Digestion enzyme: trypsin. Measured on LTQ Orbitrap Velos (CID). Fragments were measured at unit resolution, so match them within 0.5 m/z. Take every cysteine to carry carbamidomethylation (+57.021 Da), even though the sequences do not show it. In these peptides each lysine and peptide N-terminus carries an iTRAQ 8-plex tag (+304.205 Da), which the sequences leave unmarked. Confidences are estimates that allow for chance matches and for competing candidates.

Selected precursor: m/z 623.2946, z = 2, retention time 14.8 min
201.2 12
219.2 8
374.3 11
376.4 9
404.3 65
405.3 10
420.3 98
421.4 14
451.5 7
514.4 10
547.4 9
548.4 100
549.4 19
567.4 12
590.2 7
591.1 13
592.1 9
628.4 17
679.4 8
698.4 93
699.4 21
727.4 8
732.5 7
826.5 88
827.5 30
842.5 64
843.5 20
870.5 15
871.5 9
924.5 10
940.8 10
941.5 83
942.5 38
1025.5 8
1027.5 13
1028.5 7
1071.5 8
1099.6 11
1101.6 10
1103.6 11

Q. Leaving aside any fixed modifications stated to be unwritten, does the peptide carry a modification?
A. No, none to report.

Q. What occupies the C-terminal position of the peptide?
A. That is arginine (R).

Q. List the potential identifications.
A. DFCDTQR
Certainty: 0.95
Could also be: none

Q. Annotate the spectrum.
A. 404.3 y3+, 405.3 y3+ isotope, 420.3 b1+, 421.4 b1+ isotope, 567.4 b2+, 679.4 y5+, 727.4 b3+, 826.5 y6+, 827.5 y6+ isotope, 842.5 b4+, 843.5 b4+ isotope, 1071.5 b6+

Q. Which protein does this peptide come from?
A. Nitric oxide synthase, inducible (Nos2, Q06518, Rattus norvegicus), residues 379 to 385 (not unique: other genes encoding it, 1).

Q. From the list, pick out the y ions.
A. y3, y5 and y6.